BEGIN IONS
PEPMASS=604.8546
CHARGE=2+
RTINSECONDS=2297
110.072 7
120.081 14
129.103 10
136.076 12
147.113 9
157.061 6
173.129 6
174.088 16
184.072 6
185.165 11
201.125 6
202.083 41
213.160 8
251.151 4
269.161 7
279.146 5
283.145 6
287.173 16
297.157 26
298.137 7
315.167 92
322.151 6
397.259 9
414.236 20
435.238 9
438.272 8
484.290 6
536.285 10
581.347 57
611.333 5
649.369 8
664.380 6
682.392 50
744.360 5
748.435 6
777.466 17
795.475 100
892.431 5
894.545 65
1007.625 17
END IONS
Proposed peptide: NSLVLTPSHIK - almost certain
Molecular formula: C54H93N15O16
Bonds covered: 8 of 10
Residues the ladder does not order: N1-S2, H9-I10
Fragment annotation:
- 147.113: y1 +K
- 397.259: y3 +HI
- 484.290: y4 +S
- 581.347: y5 +P
- 682.392: y6 +T
- 795.475: y7 +L
- 894.545: y8 +V
- 1007.625: y9 +L
- 202.083: b2 +NS
- 315.167: b3 +L
- 414.236: b4 +V
- 129.103: y1-H2O
- 664.380: y6-H2O
- 777.466: y7-H2O
- 184.072: b2-H2O
- 297.157: b3-H2O
- 298.137: b3-NH3
- 174.088: a2
- 287.173: a3
- 173.129: SL-CO internal
- 185.165: LV-CO internal
- 201.125: SL internal
- 213.160: LV internal
- 251.151: HI internal
- 322.151: PSH internal
- 435.238: PSHI internal
- 110.072: immonium H

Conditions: Sample origin: Homo sapiens. Peptides were fragmented with HCD.